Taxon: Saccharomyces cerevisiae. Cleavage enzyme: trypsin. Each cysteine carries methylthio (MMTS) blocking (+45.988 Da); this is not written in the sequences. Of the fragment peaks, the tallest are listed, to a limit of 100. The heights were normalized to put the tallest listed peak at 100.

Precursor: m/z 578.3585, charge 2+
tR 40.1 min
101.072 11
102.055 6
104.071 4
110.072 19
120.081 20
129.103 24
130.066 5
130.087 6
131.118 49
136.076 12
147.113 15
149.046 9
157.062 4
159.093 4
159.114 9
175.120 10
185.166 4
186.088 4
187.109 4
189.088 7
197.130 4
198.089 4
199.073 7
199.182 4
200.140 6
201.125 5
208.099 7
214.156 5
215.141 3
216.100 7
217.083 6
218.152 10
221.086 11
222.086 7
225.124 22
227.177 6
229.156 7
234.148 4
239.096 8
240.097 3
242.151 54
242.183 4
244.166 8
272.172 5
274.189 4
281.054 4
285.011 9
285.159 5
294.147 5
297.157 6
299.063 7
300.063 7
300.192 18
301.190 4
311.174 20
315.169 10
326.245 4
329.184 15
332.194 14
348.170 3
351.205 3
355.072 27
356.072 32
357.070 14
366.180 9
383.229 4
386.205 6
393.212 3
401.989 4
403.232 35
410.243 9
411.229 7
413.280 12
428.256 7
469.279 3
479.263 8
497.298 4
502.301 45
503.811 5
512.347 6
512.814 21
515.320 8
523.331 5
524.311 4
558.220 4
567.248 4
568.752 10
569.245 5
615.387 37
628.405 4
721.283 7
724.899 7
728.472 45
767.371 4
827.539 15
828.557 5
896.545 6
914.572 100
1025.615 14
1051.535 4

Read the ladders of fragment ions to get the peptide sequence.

Precursor m/z = 578.3585, charge = 2+, neutral mass = 1154.702 Da.

y-ion series, C-terminus onward, starting at 19.018 (water plus a proton):
y1 147.113: +128.095 = K
y2 218.152: +71.039 = A
y3 332.194: +114.042 = N
y4 403.232: +71.038 = A
y5 502.301: +99.069 = V
y6 615.387: +113.086 = L/I
y7 728.472: +113.085 = L/I
y8 827.539: +99.067 = V
y9 914.572: +87.033 = S
Beyond the last y ion, up to the whole peptide (MH+): 241.14 = a gap that could be L/I + Q

b series, N-terminal end first, starting from the mass of a proton (1.007):
b2 242.151: +241.144 = a gap that could be L/I + Q
b3 329.184: +87.033 = S
b4 428.256: +99.072 = V

What the steps support is <gap 241.144>SVLLVANAK; they leave the rest open. Any L could be I.

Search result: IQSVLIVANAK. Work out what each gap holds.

Gap 241.144 -> IQ (241.143)
Calculated mass 1154.702 Da; observed 1154.702 Da.

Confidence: 0.99
Annotation: immonium Q 101.072, y1-18 129.103, y1-17 130.087, y1 147.113, internal-SV-28 159.114, internal-AN 186.088, internal-SV 187.109, internal-QS-18 198.089, internal-LI-28 199.182, y2-18 200.140, y2-17 201.125, a2 214.156, internal-QS 216.100, y2 218.152, b2-17 225.124, internal-LI 227.177, b2 242.151, internal-VAN 285.159, internal-SVL 300.192, a3 301.190, b3-18 311.174, y3-17 315.169, internal-VLI 326.245, b3 329.184, y3 332.194, y4-17 386.205, y4 403.232, b4-18 410.243, b4-17 411.229, internal-SVLI 413.280, b4 428.256, y5 502.301, y10-18^2 512.814, b5-18 523.331, b5-17 524.311, y6 615.387, y7 728.472, y8 827.539, y9 914.572